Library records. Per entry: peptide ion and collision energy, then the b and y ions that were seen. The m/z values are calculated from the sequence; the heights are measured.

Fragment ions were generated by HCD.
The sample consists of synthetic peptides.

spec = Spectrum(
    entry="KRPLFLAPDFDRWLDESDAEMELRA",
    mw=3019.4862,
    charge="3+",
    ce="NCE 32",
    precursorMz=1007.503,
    ms2=[(285.2033,71,"b(2)+"),(359.2401,57,"y(3)+"),(619.3232,29,"y(5)+"),(728.9066,14,"b(12)++"),(819.4029,71,"y(7)+"),(826.5298,7,"b(7)+"),(860.9016,57,"y(14)++"),(878.4883,7,"b(14)++"),(936.0018,100,"b(15)++"),(991.9493,79,"y(16)++"),(1000.5231,14,"b(16)++"),(1021.4619,14,"y(9)+"),(1038.6095,43,"b(9)+"),(1101.5526,50,"b(18)++"),(1133.5077,14,"y(19)++"),(1150.5045,43,"y(10)+"),(1201.5924,21,"b(20)++"),(1265.5314,7,"y(11)+"),(1300.7048,14,"b(11)+"),(1331.6339,14,"b(22)++"),(1368.6523,50,"y(23)++")]
)

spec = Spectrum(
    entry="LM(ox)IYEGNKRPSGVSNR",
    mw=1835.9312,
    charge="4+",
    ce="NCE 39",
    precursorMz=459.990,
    ms2=[(175.1190,23,"y(1)+"),(188.6006,1,"y(3)++"),(261.1267,16,"b(2)+"),(289.1619,6,"y(2)+"),(372.2074,1,"y(10)+++"),(374.2108,6,"b(3)+"),(376.1939,36,"y(3)+"),(391.2145,3,"y(11)+++"),(434.2287,2,"y(12)+++"),(436.7385,9,"y(8)++"),(475.2623,4,"y(4)+"),(488.5832,7,"y(13)+++"),(500.7859,16,"y(9)++"),(532.2838,7,"y(5)+"),(557.8074,7,"y(10)++"),(586.3182,60,"y(11)++"),(619.3158,7,"y(6)+"),(650.8395,68,"y(12)++"),(716.3686,47,"y(7)+"),(732.3711,100,"y(13)++"),(788.9131,7,"y(14)++")]
)

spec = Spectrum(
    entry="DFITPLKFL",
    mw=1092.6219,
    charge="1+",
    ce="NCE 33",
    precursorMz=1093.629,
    ms2=[(263.1026,100,"b(2)+"),(279.1703,12,"y(2)+"),(376.1867,57,"b(3)+"),(407.2653,97,"y(3)+"),(477.2344,57,"b(4)+"),(520.3494,7,"y(4)+"),(574.2871,17,"b(5)+"),(617.4021,79,"y(5)+"),(687.3712,4,"b(6)+"),(718.4498,13,"y(6)+"),(815.4662,2,"b(7)+"),(962.5346,4,"b(8)+")]
)

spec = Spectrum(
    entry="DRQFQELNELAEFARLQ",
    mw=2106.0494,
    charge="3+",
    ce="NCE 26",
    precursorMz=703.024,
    ms2=[(147.0764,15,"y(1)+"),(260.1605,12,"y(2)+"),(272.1353,2,"b(2)+"),(317.6872,3,"y(5)++"),(382.2085,2,"y(6)++"),(400.1939,3,"b(3)+"),(402.6854,7,"b(6)++"),(416.2616,19,"y(3)+"),(417.7271,2,"y(7)++"),(459.2274,7,"b(7)++"),(474.2691,3,"y(8)++"),(487.2987,32,"y(4)+"),(516.2489,14,"b(8)++"),(547.2623,5,"b(4)+"),(580.7702,100,"b(9)++"),(634.3671,58,"y(5)+"),(637.3122,19,"b(10)++"),(672.8307,16,"b(11)++"),(675.3209,16,"b(5)+"),(737.3521,10,"b(12)++"),(763.4097,66,"y(6)+"),(804.3635,27,"b(6)+"),(834.4468,98,"y(7)+"),(917.4476,32,"b(7)+"),(924.4554,31,"b(15)++"),(947.5309,24,"y(8)+"),(980.9974,26,"b(16)++"),(1031.4905,12,"b(8)+"),(1076.5735,7,"y(9)+"),(1160.5331,38,"b(9)+"),(1190.6165,8,"y(10)+"),(1273.6172,9,"b(10)+"),(1344.6543,3,"b(11)+")]
)

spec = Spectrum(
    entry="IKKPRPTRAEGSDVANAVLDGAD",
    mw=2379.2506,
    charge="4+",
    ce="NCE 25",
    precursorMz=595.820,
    ms2=[(134.0448,16,"y(1)+"),(205.0819,10,"y(2)+"),(262.1034,6,"y(3)+"),(377.1303,8,"y(4)+"),(479.6038,1,"b(13)+++"),(490.2144,8,"y(5)+"),(512.6266,3,"b(14)+++"),(536.3057,7,"b(15)+++"),(574.3199,46,"b(16)+++"),(589.3618,4,"b(10)++"),(597.9990,100,"b(17)+++"),(631.0218,38,"b(18)+++"),(668.7165,6,"b(19)+++"),(707.0588,11,"b(20)+++"),(718.9020,2,"b(13)++"),(726.0659,16,"b(21)+++"),(749.7450,3,"b(22)+++"),(768.4363,6,"b(14)++"),(803.9548,8,"b(15)++"),(860.9763,19,"b(16)++"),(896.4948,48,"b(17)++"),(946.0291,20,"b(18)++")]
)

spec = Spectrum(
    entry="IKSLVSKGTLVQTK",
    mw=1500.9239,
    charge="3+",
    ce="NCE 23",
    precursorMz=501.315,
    ms2=[(147.1128,2,"y(1)+"),(242.1863,19,"b(2)+"),(248.1605,2,"y(2)+"),(329.2183,1,"b(3)+"),(378.7525,2,"b(7)++"),(437.7715,1,"y(8)++"),(457.7871,1,"b(9)++"),(475.2875,2,"y(4)+"),(481.2875,4,"y(9)++"),(514.3292,2,"b(10)++"),(530.8217,6,"y(10)++"),(541.3708,2,"b(5)+"),(587.3637,5,"y(11)++"),(588.3715,2,"y(5)+"),(628.4028,1,"b(6)+"),(630.8797,100,"y(12)++"),(694.9272,13,"y(13)++"),(746.4407,5,"y(7)+")]
)

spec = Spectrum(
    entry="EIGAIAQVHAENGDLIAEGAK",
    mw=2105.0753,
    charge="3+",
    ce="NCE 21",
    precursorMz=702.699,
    ms2=[(243.1339,14,"b(2)+"),(300.1554,2,"b(3)+"),(371.1925,7,"b(4)+"),(475.2511,3,"y(5)+"),(484.2766,3,"b(5)+"),(588.3351,3,"y(6)+"),(662.8282,15,"y(13)++"),(701.4192,2,"y(7)+"),(712.3624,7,"y(14)++"),(776.3917,14,"y(15)++"),(811.9103,100,"y(16)++"),(868.4523,59,"y(17)++"),(903.9709,5,"y(18)++"),(932.4816,71,"y(19)++")]
)

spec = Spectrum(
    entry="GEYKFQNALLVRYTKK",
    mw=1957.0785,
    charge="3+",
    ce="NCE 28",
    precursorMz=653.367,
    ms2=[(147.1128,77,"y(1)+"),(187.0713,23,"b(2)+"),(275.2078,9,"y(2)+"),(350.1347,15,"b(3)+"),(434.2034,15,"b(7)++"),(454.2898,7,"y(7)++"),(469.7220,7,"b(8)++"),(478.2296,7,"b(4)+"),(510.8318,5,"y(8)++"),(546.3504,11,"y(9)++"),(603.3719,18,"y(10)++"),(625.2980,22,"b(5)+"),(667.4012,30,"y(11)++"),(695.4199,5,"y(5)+"),(710.3908,7,"b(12)++"),(740.9354,100,"y(12)++"),(753.3566,8,"b(6)+"),(794.4883,16,"y(6)+"),(804.9828,47,"y(13)++"),(842.4463,7,"b(14)++"),(886.5145,27,"y(14)++"),(906.4938,41,"b(15)++"),(907.5724,24,"y(7)+"),(938.4366,12,"b(8)+"),(1020.6564,14,"y(8)+"),(1205.7365,5,"y(10)+")]
)

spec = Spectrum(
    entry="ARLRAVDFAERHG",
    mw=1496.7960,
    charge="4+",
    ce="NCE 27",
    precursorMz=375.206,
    ms2=[(185.1033,3,"y(3)++"),(213.0982,4,"y(2)+"),(228.1455,1,"b(2)+"),(249.1690,3,"b(4)++"),(249.6246,1,"y(4)++"),(285.1432,3,"y(5)++"),(334.2217,4,"b(6)++"),(358.6774,12,"y(6)++"),(369.1993,7,"y(3)+"),(391.7352,100,"b(7)++"),(416.1908,3,"y(7)++"),(424.2266,2,"y(11)+++"),(429.2423,15,"b(11)+++"),(465.2694,25,"b(8)++"),(474.9286,4,"b(12)+++"),(498.2419,20,"y(4)+"),(500.7880,6,"b(9)++"),(565.3093,3,"b(10)++"),(569.2791,10,"y(5)+"),(643.3598,2,"b(11)++")]
)

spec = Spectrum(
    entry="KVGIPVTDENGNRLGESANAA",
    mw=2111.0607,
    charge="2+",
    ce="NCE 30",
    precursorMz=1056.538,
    ms2=[(161.0921,2,"y(2)+"),(228.1707,8,"b(2)+"),(275.1350,3,"y(3)+"),(285.1921,9,"b(3)+"),(398.2762,100,"b(4)+"),(433.2041,3,"y(5)+"),(495.3289,3,"b(5)+"),(594.3973,15,"b(6)+"),(695.4450,6,"b(7)+"),(732.3522,2,"y(8)+"),(759.8426,2,"y(15)++"),(810.4720,15,"b(8)+"),(840.4392,12,"b(16)++"),(857.9032,41,"y(17)++"),(883.9552,3,"b(17)++"),(888.4534,4,"y(9)+"),(914.4452,9,"y(18)++"),(919.4738,7,"b(18)++"),(939.5146,4,"b(9)+"),(942.9559,5,"y(19)++"),(976.4952,15,"b(19)++"),(992.4902,7,"y(20)++"),(1012.0138,18,"b(20)++"),(1053.5575,3,"b(10)+"),(1059.5178,9,"y(11)+"),(1173.5607,11,"y(12)+"),(1302.6033,21,"y(13)+"),(1417.6302,7,"y(14)+"),(1518.6779,5,"y(15)+"),(1714.7991,9,"y(17)+")]
)

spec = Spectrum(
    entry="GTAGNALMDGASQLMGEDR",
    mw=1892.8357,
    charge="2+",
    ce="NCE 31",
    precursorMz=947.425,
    ms2=[(159.0764,4,"b(2)+"),(175.1190,10,"y(1)+"),(230.1135,1,"b(3)+"),(287.1350,4,"b(4)+"),(401.1779,4,"b(5)+"),(472.2150,12,"b(6)+"),(532.2455,2,"y(10)++"),(585.2991,4,"b(7)+"),(655.2792,2,"y(12)++"),(716.3396,3,"b(8)+"),(720.3345,6,"y(6)+"),(831.3665,3,"b(9)+"),(848.3931,12,"y(7)+"),(935.4251,36,"y(8)+"),(1006.4622,16,"y(9)+"),(1046.4572,4,"b(12)+"),(1063.4836,86,"y(10)+"),(1178.5106,74,"y(11)+"),(1309.5511,100,"y(12)+"),(1422.6351,52,"y(13)+"),(1493.6722,21,"y(14)+"),(1607.7152,3,"y(15)+"),(1664.7367,3,"y(16)+")]
)

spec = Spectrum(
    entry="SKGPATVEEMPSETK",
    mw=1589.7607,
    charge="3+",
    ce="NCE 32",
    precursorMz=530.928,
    ms2=[(147.1128,3,"y(1)+"),(216.1343,6,"b(2)+"),(248.1605,11,"y(2)+"),(271.6503,2,"b(6)++"),(281.1476,26,"y(5)++"),(321.1845,1,"b(7)++"),(346.6678,4,"y(6)++"),(377.2031,4,"y(3)+"),(385.7058,3,"b(8)++"),(441.2456,5,"b(5)+"),(450.2271,3,"b(9)++"),(464.2351,10,"y(4)+"),(542.2933,21,"b(6)+"),(561.2878,100,"y(5)+"),(641.3617,14,"b(7)+"),(692.3284,21,"y(6)+"),(770.4043,9,"b(8)+"),(821.3710,18,"y(7)+"),(899.4469,19,"b(9)+"),(950.4135,18,"y(8)+"),(1030.4874,2,"b(10)+"),(1049.4819,1,"y(9)+")]
)

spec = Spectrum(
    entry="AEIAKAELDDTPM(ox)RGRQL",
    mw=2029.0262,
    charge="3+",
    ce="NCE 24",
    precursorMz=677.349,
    ms2=[(487.7636,100,"y(8)++"),(545.2771,25,"y(9)++"),(759.3725,50,"y(13)++"),(823.4200,25,"y(14)++"),(858.9385,25,"y(15)++"),(1056.5208,25,"b(10)+")]
)

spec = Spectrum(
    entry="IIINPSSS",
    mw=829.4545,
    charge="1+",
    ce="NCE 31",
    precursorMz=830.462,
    ms2=[(193.0819,5,"y(2)+"),(227.1754,55,"b(2)+"),(280.1139,7,"y(3)+"),(340.2595,16,"b(3)+"),(377.1667,100,"y(4)+"),(454.3024,12,"b(4)+"),(491.2096,20,"y(5)+")]
)